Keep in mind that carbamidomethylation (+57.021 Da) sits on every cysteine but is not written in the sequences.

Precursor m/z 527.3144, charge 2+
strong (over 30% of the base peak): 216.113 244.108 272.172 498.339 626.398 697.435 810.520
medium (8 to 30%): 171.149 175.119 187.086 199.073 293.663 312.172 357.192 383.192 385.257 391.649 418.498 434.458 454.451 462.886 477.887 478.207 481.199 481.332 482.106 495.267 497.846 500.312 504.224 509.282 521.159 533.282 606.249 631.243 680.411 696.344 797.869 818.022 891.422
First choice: GWLAQLLPR (0.99)
Modifications: none; Calculated monoisotopic mass: 1052.6131 Da; Share of listed intensity explained: 60%; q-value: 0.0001; Observed mass: 1052.614 Da; Residues the ladder does not order: G1-W2
Matched peaks:
| m/z | ion |
|---|---|
| 244.108 | b2 |
| 810.520 | y7 |
| 697.435 | y6 |
| 626.398 | y5 |
| 216.113 | a2 |
| 272.172 | y2 |
| 498.339 | y4 |
| 357.192 | b3 |
| 385.257 | y3 |
| 680.411 | y6-17 |
| 175.119 | y1 |

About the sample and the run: Sample organism: Toxoplasma gondii ME49. Sample conditions: extract: streptavidin enrichment of biotinylated proteins, in-gel tryptic digest. The digestion used trypsin.